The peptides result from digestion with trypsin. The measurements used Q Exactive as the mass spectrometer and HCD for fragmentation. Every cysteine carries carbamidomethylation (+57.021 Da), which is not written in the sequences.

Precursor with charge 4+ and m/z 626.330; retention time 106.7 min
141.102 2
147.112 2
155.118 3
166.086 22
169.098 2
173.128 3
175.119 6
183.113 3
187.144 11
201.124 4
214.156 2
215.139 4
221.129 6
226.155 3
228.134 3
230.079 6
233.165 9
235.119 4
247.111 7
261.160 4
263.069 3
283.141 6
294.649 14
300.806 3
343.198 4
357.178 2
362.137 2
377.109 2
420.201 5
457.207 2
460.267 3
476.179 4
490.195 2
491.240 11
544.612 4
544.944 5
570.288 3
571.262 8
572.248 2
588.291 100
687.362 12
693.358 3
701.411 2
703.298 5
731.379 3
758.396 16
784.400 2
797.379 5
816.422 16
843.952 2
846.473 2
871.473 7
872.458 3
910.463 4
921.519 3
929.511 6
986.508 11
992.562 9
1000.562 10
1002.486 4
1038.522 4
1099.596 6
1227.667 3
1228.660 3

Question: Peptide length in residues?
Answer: Peptide length = 22 residues.

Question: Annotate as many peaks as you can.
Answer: 175.119 = y1, 420.201 = y3, 491.240 = y4, 588.291 = y5, 294.649 = y5++, 687.362 = y6, 758.396 = y7, 871.473 = y8, 986.508 = y9, 1099.596 = y10, 1227.667 = y11, 731.379 = y13++, 843.952 = y15++, 247.111 = b2, 362.137 = b3, 476.179 = b4, 703.298 = b6, 816.422 = b14++, 544.612 = b14+++, 183.113 = b2-CH4SO, 571.262 = b5-H2O, 693.358 = b12-H2O++, 141.102 = internal PA-CO, 169.098 = internal PA, 226.155 = internal PK, 228.134 = internal NL, 230.079 = internal DN, 235.119 = internal PH, 263.069 = internal M[Oxidation]D, 283.141 = internal PAN, 357.178 = internal QID, 377.109 = internal M[Oxidation]DN, 457.207 = internal DNLN, 460.267 = internal PKPH, 490.195 = internal M[Oxidation]DNL, 701.411 = internal PKPHQI, 544.944 = b14+++ isotope, 1228.660 = y11 isotope

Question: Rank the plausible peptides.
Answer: VM[Oxidation]DNLNLPKPHQIDIAVPANMR
Match confidence: firm